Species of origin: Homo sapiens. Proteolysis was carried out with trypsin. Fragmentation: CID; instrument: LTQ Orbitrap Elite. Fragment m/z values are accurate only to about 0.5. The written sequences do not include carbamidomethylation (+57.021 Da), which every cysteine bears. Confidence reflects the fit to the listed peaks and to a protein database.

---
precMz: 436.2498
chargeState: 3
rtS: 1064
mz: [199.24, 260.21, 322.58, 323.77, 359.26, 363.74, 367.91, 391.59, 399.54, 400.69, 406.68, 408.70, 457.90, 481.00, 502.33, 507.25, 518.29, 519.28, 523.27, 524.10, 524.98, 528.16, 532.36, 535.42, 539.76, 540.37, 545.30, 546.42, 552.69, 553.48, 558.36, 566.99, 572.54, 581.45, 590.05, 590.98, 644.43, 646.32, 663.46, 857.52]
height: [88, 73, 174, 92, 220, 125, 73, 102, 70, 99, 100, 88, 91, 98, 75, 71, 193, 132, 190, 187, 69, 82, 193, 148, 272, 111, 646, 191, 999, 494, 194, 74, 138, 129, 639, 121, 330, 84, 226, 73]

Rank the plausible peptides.
KDQYKVGEVLK, 99%

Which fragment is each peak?
y2 at 260.21 | y6^2+ at 322.58 | y3 at 359.26 | a4 at 507.25 | b4-NH3 at 518.29 | y9^2+ at 532.36 | b4 at 535.42 | y5 at 545.30 | y5 isotope at 546.42 | y10^2+ at 590.05 | y6 at 644.43 | b5 at 663.46

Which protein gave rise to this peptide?
Complement factor H (CFH, P08603), residues 584 to 594.

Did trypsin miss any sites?
It contains 2, located after K1 and K5.

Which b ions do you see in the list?
b4 and b5.

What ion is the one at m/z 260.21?
At m/z 260.21: y2, corresponding to the last 2 residues (LK), charge 1+.